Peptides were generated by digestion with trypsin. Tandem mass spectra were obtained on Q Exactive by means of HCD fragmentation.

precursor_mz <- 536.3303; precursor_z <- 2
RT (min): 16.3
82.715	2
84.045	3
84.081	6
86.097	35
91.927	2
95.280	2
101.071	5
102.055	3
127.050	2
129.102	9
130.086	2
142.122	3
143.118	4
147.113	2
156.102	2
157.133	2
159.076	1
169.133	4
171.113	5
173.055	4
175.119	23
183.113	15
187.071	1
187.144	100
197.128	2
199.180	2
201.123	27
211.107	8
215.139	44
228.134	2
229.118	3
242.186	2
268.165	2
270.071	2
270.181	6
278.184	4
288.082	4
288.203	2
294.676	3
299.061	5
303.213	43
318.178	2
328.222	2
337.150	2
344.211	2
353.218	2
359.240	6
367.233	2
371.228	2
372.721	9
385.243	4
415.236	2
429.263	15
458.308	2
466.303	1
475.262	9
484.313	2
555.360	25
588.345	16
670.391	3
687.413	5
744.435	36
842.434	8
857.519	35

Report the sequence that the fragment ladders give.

Neutral precursor mass: 1070.646 Da, from m/z 536.3303 at charge 2+.

The y ions, taken from the C-terminus, build up from water plus a proton (19.018):
y1 175.119: +156.101 = R
y2 303.213: +128.094 = K
y4 475.262: +172.049 = maybe D + G; order not shown
y5 588.345: +113.083 = L/I
y6 687.413: +99.068 = V
y7 744.435: +57.022 = G
y8 857.519: +113.084 = L/I
Gap from the last y ion to MH+: 214.13 = maybe L/I + T; order not shown

With a proton (1.007) as the starting point, the b ladder from the N-terminus reads:
b2 215.139: +214.132 = maybe L/I + T; order not shown
b3 328.222: +113.083 = L/I
b4 385.243: +57.021 = G
b5 484.313: +99.070 = V

Combined: <gap 214.132>LGVL<gap 172.049>KR. These steps give only the mass of each gap. L stands for leucine or isoleucine, which have the same mass.

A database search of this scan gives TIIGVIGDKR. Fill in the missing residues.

214.132 = TI (calculated 214.132)
172.049 = GD (calculated 172.048)
Its calculated mass is 1070.645 Da, and the precursor gives 1070.646.

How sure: almost certain, 99%
Peak labels: immonium K-NH3 84.081, immonium L/I 86.097, int IG-CO 143.118, int IG 171.113, int GD 173.055, y1 175.119, a2 187.144, b2-H2O 197.128, b2 215.139, int IGV 270.181, y5++ 294.676, y2 303.213, b3 328.222, y6++ 344.211, b4-H2O 367.233, y7++ 372.721, b4 385.243, y8++ 429.263, b5-H2O 466.303, y4 475.262, b5 484.313, y5 588.345, y6-NH3 670.391, y6 687.413, y7 744.435, y8 857.519